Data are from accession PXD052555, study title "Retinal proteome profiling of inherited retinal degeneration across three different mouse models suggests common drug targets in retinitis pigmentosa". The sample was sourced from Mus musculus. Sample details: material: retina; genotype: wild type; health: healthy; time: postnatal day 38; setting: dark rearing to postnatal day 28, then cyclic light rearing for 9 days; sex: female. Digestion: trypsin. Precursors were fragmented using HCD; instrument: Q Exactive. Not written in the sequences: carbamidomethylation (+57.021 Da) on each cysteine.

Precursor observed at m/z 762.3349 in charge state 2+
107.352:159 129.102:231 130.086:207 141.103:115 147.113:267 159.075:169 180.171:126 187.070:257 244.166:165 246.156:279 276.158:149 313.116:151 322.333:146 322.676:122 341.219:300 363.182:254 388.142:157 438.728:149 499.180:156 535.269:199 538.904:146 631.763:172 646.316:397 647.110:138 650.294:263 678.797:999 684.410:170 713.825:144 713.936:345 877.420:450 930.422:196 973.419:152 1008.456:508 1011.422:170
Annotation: 129.102 y1-H2O, 130.086 y1-NH3, 147.113 y1, 159.075 a2, 187.070 b2, 276.158 y2, 363.182 y3, 388.142 b4, 499.180 b5-NH3, 535.269 y5, 650.294 y6, 877.420 y8, 1008.456 y9
Putative IDs:
* GESNQMNLDTASEK (99%)
Molecular formula: C59H98N18O27S
Error: -1.1 ppm
Matched intensity: 41%
Cleavages seen: 9 of 13
Organism: Mus musculus
Precursor neutral mass: 1522.655 Da
Order taken from the database: G1-E2, S3-N4, N7-L8, T10-A11